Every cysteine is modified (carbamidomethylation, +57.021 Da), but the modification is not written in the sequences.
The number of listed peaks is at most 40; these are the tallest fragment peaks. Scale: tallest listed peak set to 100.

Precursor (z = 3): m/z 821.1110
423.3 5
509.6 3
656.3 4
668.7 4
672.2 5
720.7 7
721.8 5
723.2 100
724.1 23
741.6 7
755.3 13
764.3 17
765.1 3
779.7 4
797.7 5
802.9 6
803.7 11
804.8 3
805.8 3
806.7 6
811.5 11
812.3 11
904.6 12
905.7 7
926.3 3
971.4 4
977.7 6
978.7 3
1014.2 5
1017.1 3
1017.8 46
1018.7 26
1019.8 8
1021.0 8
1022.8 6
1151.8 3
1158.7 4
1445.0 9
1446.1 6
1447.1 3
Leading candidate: REVEVGAYLPPVESLPGFVQFK
Confidence: 0.90
PTMs: none
Error: +2.4 ppm
Backbone bonds with an ion: 7 of 21
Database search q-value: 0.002
Neutral mass: 2460.311 Da
Residues the ladder does not order: R1-A7, P10-V12, L15-F18, V19-K22
Ions assigned:
- y9+, 1022.8
- y10+, 1151.8
- y13+, 1445.0
- y13++, 723.2
- y14++, 779.7
- b7+, 741.6
- b8+, 904.6
- b9+, 1017.8
- b9++, 509.6
- b12++, 656.3
- b13++, 720.7
- b14++, 764.3
- b18++, 971.4
- b14-H2O++, 755.3
- b15-H2O++, 811.5
- b8+ iso1, 905.7
- b9+ iso1, 1018.7
- y13+ iso1, 1446.1

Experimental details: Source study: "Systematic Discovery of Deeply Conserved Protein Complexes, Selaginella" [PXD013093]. Taxon: Selaginella moellendorffii. The digestion used trypsin. Spectrometer: Orbitrap Fusion Lumos. Fragment tolerance: 0.5 m/z.